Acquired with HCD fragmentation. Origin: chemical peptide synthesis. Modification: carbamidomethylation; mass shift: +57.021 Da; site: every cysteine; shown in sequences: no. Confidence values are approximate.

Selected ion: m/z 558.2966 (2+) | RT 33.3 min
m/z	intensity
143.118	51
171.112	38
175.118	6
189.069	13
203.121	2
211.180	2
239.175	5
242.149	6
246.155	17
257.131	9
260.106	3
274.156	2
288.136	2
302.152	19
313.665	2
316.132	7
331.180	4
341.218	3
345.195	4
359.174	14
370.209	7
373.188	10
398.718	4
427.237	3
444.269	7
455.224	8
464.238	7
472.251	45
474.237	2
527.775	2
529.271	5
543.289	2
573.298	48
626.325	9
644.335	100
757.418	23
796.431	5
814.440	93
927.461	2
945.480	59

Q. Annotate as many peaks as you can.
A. y1 +R = 175.118; y2 +A = 246.155; y5 +TPE = 573.298; y7 +LA = 757.418; y8 +G = 814.440; y9 +M = 945.480; b2 +AV = 171.112; b3 +M = 302.152; b4 +G = 359.174; b6 +LA = 543.289; y4-17 = 455.224; y6-18^2 = 313.665; y7-18^2 = 370.209; y8-18 = 796.431; y8-18^2 = 398.718; y9-18 = 927.461; y9-18^2 = 464.238; b7-18 = 626.325; a2 = 143.118; a3 = 274.156; a4 = 331.180; internal MG = 189.069; internal GLA = 242.149; internal VMG = 288.136; internal MGLA = 373.188

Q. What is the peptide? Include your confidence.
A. AVMGLATPEAR
ID confidence: firm

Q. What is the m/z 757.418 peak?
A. m/z 757.418 represents y7, namely the last 7 residues (LATPEAR), charge 1+.

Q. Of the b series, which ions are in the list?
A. b2, b3, b4 and b6.

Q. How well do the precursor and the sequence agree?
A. Calculated m/z: 558.2975; error: -1.6 ppm.